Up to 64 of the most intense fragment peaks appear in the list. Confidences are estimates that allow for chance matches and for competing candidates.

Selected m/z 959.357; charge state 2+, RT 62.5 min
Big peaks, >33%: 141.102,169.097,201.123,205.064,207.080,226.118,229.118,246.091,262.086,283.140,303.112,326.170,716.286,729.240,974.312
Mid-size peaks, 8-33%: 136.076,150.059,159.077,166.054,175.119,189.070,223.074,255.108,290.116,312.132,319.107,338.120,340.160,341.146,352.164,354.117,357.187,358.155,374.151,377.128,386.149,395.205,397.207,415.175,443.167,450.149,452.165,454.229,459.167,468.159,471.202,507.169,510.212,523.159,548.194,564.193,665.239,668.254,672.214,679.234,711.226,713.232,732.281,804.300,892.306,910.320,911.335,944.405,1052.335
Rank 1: DLPAGGGMGGMGGMGGM(ox)GGM(ox)GM
Est. probability: 0.85
Runners-up: DLPAGGGMGGMGGMGGM(ox)GGMGM(ox), 0.10
Same sequence; the site is what is uncertain.
Mods: oxidation on M17 and oxidation on M20 | Matched intensity: 51% | Backbone bonds with an ion: 11 of 21 | Protein match: Chaperonin GroEL 2 (groEL2, Q1D2S1) | Protein positions: 528-549 | Organism: Myxococcus xanthus | Measured neutral mass: 1916.699 Da
Assigned peaks under the best match: y1 (150.059); y2-H2O (189.070); a2 (201.123); y2 (207.080); internal PAG (226.118); b2 (229.118); internal GGM (246.091); internal GGM(ox) (262.086); internal PAGG (283.140); y3-CH4SO (290.116); internal GGGM (303.112); internal GGM(ox)G (319.107); b3 (326.170); internal PAGGG (340.160); y3 (354.117); b4 (397.207); b5 (454.229); y5 (468.159); internal PAGGGM (471.202); y8-CH4SO (665.239); y7 (672.214); y8 (729.240); y11-CH4SO (910.320); b11 (944.405); y11 (974.312)

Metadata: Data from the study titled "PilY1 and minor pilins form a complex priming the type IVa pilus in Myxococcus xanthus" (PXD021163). The material is from Myxococcus xanthus DK 1622. Sample conditions: strain: DK1622 derivative. Proteolysis was carried out with trypsin. Spectra were acquired on Q Exactive.